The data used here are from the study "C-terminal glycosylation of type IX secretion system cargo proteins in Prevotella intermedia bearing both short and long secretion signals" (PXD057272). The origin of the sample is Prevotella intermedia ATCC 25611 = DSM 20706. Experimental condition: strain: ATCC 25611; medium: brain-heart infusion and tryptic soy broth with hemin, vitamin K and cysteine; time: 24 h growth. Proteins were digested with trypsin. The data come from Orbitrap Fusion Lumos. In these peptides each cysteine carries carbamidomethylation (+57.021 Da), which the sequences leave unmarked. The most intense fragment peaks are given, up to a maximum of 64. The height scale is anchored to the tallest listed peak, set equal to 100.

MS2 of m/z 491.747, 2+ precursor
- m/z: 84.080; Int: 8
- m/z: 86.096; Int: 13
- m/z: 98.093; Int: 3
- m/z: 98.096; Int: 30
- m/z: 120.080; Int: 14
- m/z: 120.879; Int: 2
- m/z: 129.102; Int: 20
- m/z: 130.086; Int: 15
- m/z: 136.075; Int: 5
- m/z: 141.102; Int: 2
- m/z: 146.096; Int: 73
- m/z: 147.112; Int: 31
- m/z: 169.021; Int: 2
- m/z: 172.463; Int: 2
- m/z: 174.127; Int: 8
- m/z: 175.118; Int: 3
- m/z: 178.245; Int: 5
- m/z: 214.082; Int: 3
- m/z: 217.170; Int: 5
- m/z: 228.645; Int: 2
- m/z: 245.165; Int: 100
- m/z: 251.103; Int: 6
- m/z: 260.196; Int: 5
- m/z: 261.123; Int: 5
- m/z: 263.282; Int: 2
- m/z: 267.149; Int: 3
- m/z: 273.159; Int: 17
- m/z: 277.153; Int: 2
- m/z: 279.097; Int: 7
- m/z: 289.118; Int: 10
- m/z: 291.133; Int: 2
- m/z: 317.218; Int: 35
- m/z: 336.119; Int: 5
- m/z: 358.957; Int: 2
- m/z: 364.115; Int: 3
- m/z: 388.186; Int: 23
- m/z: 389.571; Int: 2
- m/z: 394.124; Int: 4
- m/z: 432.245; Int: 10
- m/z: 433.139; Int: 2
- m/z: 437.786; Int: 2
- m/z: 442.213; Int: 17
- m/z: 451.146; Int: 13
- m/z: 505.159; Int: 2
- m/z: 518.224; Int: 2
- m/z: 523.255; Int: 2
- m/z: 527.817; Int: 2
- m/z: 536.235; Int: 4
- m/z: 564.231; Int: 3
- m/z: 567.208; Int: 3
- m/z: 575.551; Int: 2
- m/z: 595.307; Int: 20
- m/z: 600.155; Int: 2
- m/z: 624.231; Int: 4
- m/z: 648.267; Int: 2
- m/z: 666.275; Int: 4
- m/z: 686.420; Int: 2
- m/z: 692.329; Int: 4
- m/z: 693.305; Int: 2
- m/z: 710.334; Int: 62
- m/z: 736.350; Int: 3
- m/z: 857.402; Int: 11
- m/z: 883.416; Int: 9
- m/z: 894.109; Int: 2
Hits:
* (+26.02)-VFDYDGLK, medium, 70%
Measured neutral mass: 981.479 Da
Labelled peaks:
84.080 immonium K-NH3
86.096 immonium L/I
98.096 a1+
120.080 immonium F
129.102 y1-H2O+
130.086 y1-NH3+
136.075 immonium Y
147.112 y1+
245.165 a2+
251.103 DY-CO internal
260.196 y2+
273.159 b2+
279.097 DY internal
317.218 y3+
336.119 YDG internal
388.186 b3+
394.124 DYD internal
432.245 y4+
451.146 DYDG internal
595.307 y5+
648.267 b5-H2O+
666.275 b5+
692.329 y6-H2O+
693.305 y6-NH3+
710.334 y6+
857.402 y7+